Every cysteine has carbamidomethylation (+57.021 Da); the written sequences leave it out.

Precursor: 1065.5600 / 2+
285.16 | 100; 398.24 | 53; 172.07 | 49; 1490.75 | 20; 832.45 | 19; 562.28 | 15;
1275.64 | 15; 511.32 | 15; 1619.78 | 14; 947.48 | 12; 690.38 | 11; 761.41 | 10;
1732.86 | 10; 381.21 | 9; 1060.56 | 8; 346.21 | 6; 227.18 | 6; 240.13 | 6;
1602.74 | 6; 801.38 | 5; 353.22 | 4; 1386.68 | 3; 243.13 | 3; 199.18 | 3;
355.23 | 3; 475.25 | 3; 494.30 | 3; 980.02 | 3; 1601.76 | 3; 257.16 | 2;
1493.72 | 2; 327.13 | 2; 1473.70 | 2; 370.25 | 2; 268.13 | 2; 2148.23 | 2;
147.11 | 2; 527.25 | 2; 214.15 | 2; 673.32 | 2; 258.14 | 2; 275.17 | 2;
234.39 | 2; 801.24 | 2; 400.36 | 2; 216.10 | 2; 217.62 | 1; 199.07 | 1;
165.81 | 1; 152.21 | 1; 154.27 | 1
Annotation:
147.11: y(1)
172.07: b(1)
199.18: LL-CO internal
216.10: SQ internal
227.18: LL internal
243.13: LE internal
257.16: a(2)
258.14: y(2)-NH3
268.13: b(2)-NH3
275.17: y(2)
285.16: b(2)
346.21: y(3)
370.25: a(3)
381.21: b(3)-NH3
398.24: b(3)
475.25: y(4)
494.30: b(4)-NH3
511.32: b(4)
562.28: y(5)
690.38: y(6)
761.41: y(7)
801.38: y(15)-H2O(2+)
832.45: y(8)
947.48: y(9)
980.02: y(18)(2+)
1060.56: y(10)
1275.64: y(12)
1386.68: y(13)-NH3
1473.70: y(14)-NH3
1490.75: y(14)
1601.76: y(15)-H2O
1602.74: y(15)-NH3
1619.78: y(15)
1732.86: y(16)
Peptide call: [+43.0058]-QLLLESQSQLDAAKSEAQK, 99%
Molecular formula: C89H152N26O34
Share of listed intensity explained: 92%
Bond coverage: 16 of 18
Taxon: Homo sapiens
Residues the ladder does not order: S6-Q7, S8-Q9

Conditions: Organism(s): Homo sapiens. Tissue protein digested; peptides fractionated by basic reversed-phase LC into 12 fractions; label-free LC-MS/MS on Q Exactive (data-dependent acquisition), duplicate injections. Protein digestion was performed with trypsin. Method used for fragmentation: HCD.